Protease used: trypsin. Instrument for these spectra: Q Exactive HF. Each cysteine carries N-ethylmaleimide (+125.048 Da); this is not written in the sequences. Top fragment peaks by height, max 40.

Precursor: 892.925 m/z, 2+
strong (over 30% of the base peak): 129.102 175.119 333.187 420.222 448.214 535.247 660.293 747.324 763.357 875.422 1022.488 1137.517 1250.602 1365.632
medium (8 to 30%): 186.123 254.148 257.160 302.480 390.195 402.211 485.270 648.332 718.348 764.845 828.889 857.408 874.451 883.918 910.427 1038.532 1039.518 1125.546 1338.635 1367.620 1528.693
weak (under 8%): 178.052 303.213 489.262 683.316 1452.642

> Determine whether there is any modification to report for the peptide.
No, there is none to report.

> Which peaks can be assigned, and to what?
175.12 = y(1), 333.19 = y(3), 448.21 = y(4), 660.29 = y(6), 747.32 = y(7), 875.42 = y(8), 1022.49 = y(9), 1137.52 = y(10), 1250.60 = y(11), 1365.63 = y(12), 683.32 = y(12)++, 1528.69 = y(13), 764.85 = y(13)++, 828.89 = y(14)++, 857.41 = y(15)++, 257.16 = b(3), 420.22 = b(4), 535.25 = b(5), 648.33 = b(6), 763.36 = b(7), 910.43 = b(8), 1038.53 = b(9), 1125.55 = b(10), 1452.64 = b(13), 402.21 = b(4)-H2O, 883.92 = precursor-H2O++, 186.12 = int GK

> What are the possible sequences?
AGKYDLDFKSPDDASR, probability 99%

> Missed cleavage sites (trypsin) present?
Yes; the enzyme missed 2, after K3 and K9.

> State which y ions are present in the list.
y1, y3, y4, y6, y7, y8, y9, y10, y11, y12, y13, y14 and y15.

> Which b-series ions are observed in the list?
b3, b4, b5, b6, b7, b8, b9, b10 and b13.